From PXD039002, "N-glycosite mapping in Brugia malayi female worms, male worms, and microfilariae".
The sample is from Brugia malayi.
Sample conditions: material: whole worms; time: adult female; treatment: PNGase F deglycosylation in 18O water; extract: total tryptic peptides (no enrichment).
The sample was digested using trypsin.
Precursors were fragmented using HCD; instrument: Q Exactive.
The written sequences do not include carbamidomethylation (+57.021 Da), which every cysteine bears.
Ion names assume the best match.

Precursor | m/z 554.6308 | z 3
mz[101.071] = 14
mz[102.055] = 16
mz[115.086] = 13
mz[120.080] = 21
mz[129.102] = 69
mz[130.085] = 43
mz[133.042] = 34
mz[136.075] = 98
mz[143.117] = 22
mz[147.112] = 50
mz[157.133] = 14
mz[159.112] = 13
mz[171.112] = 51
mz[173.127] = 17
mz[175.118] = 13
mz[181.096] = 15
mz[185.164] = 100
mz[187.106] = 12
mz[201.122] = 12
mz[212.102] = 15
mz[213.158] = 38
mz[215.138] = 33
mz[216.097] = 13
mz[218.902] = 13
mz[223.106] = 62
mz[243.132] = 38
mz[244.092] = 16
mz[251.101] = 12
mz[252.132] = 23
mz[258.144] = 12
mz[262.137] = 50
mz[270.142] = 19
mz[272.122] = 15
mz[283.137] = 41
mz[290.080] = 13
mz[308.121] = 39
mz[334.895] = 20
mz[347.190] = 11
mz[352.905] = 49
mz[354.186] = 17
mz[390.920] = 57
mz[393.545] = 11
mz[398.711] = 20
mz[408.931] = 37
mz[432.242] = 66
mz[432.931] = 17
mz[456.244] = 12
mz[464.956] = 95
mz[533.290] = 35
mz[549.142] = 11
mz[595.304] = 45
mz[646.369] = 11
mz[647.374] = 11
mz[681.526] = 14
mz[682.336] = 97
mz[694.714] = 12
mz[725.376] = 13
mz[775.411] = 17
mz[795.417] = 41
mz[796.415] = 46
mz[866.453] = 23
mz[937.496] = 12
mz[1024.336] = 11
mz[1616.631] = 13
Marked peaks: {"147.11": "y1 +K", "262.14": "y2 +D", "432.24": "y4 +GL", "595.30": "y5 +Y", "682.34": "y6 +S", "795.42": "y7 +L", "866.45": "y8 +A", "937.50": "y9 +A", "213.16": "b2 +VI", "456.24": "b4 +NE", "725.38": "b7 +PTA", "796.42": "b8 +A", "129.10": "y1-18", "130.09": "y1-17", "185.16": "a2", "252.13": "int. PTA-18", "270.14": "int. PTA", "308.12": "int. SYG", "102.06": "imm. E", "136.08": "imm. Y"}
Proposed peptide: VINEPTAAALSYGLDK (confidence 0.99)
Mods: none; Precursor error: +2.0 ppm; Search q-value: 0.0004; Protein match: Bm13662, isoform a (bma-hsp-6, A0A0H5S7C6); Location: 207-222; Measured neutral mass: 1660.871 Da; Order taken from the database: V1-I2, N3-E4, P5-A7, G13-L14